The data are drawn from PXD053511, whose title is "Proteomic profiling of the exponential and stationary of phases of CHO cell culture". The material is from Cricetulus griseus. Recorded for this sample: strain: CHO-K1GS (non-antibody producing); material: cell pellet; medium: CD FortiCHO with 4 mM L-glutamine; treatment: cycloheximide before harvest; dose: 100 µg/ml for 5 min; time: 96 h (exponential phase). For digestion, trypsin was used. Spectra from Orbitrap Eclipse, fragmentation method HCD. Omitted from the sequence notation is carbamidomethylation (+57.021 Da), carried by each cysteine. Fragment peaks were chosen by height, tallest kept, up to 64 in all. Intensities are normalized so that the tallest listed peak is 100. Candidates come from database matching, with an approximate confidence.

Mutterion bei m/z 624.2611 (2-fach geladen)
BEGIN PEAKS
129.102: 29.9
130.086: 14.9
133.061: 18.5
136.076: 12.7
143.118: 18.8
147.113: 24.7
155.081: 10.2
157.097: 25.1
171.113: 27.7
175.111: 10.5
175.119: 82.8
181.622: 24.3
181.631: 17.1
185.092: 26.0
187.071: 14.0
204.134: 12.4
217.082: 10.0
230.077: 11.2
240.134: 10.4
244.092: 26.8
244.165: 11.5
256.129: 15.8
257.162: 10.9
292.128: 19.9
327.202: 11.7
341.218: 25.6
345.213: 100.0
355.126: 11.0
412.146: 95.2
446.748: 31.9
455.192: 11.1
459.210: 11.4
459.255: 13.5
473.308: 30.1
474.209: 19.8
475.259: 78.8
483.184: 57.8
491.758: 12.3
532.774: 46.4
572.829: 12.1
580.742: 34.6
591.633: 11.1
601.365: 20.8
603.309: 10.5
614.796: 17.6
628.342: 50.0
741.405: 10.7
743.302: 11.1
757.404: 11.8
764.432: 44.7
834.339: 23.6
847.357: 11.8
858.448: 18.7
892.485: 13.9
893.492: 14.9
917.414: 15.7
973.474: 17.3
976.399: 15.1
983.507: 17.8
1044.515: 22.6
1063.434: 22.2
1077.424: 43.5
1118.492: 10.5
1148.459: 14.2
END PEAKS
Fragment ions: 147.113 y1 +K | 244.165 y2 +P | 341.218 y3 +P | 847.357 y7 | 976.399 y8 +E | 1063.434 y9 +S | 580.742 y10^2+ +P | 185.092 b2 +SP | 129.102 y1-18 | 130.086 y1-17 | 157.097 a2
Proposed peptide: SPSEDDM(ox)EPPK (prob. 90%)
Mass error: +4.2 ppm
Matched intensity: 16%
Bonds covered: 7 of 10
Stretches of unproven order: D5-E8